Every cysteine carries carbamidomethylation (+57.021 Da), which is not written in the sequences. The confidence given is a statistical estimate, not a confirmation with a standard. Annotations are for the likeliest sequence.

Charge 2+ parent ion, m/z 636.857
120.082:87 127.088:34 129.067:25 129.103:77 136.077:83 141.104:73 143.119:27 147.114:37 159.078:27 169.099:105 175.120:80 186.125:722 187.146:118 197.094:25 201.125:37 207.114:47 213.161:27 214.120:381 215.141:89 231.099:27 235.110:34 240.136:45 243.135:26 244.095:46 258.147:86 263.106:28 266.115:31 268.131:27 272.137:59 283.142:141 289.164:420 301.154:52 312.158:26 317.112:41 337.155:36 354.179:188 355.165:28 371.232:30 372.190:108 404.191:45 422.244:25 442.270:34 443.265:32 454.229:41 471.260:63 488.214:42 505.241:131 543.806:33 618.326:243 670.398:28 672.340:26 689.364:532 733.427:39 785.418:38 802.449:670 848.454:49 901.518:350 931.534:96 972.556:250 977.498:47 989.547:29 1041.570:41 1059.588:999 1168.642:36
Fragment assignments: 175.120 -> y1; 289.164 -> y2; 404.191 -> y3; 505.241 -> y4; 618.326 -> y5; 689.364 -> y6; 802.449 -> y7; 901.518 -> y8; 972.556 -> y9; 1059.588 -> y10; 214.120 -> b2; 301.154 -> b3; 372.190 -> b4; 471.260 -> b5; 272.137 -> y2-NH3; 488.214 -> y4-NH3; 672.340 -> y6-NH3; 785.418 -> y7-NH3; 1041.570 -> y10-H2O; 197.094 -> b2-NH3; 283.142 -> b3-H2O; 354.179 -> b4-H2O; 355.165 -> b4-NH3; 454.229 -> b5-NH3; 186.125 -> a2; 443.265 -> a5; 159.078 -> SA internal; 187.146 -> IT-CO internal; 213.161 -> VL internal; 215.141 -> IT internal; 240.136 -> VSA-H2O internal; 258.147 -> VSA internal; 371.232 -> SAVL internal
Suggested sequence: NVSAVLAITDNR
Confidence: 99%
Other contenders: nothing close
Elemental formula: C53H93N17O19
Calculated monoisotopic mass: 1271.6834 Da
Intensity explained: 82%
Backbone bonds with an ion: 10 of 11
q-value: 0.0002
Observed mass: 1271.699 Da
Order not fixed by the main ion series: N1-V2

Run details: The peptides result from digestion with trypsin. The fragmentation method was HCD, and the measurements were made on Orbitrap Fusion Lumos.